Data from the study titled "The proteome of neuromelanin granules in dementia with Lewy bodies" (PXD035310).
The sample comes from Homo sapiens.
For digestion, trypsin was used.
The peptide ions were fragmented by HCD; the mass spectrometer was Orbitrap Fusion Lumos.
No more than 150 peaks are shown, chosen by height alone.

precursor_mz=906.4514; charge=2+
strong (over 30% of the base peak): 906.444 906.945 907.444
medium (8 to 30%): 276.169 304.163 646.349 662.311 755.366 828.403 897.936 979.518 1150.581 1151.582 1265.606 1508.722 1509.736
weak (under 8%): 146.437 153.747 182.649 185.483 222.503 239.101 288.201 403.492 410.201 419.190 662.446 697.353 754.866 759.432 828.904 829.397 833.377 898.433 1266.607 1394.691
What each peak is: y2 288.201 | y6 646.349 | y7 759.432 | y9 979.518 | y11 1150.581 | y12 1265.606 | y13 2+ 697.353 | y14 1508.722 | y14 2+ 754.866 | y15 2+ 828.403 | b2 304.163 | b3 419.190 | b5 662.311 | b7 833.377 | a2 276.169 | precursor-NH3 2+ 897.936 | precursor 2+ 906.444 | y14 2+ isotope 755.366 | y15 2+ isotope 828.904 | precursor-NH3 2+ isotope 898.433 | precursor 2+ isotope 906.945 | precursor 2+ 2nd isotope 907.444 | y11 isotope 1151.582 | y12 isotope 1266.607 | y14 isotope 1509.736
Top hit: [+57.0215]-VFDKDGNGYISAAELR
Estimated confidence: 80%
Next best: none close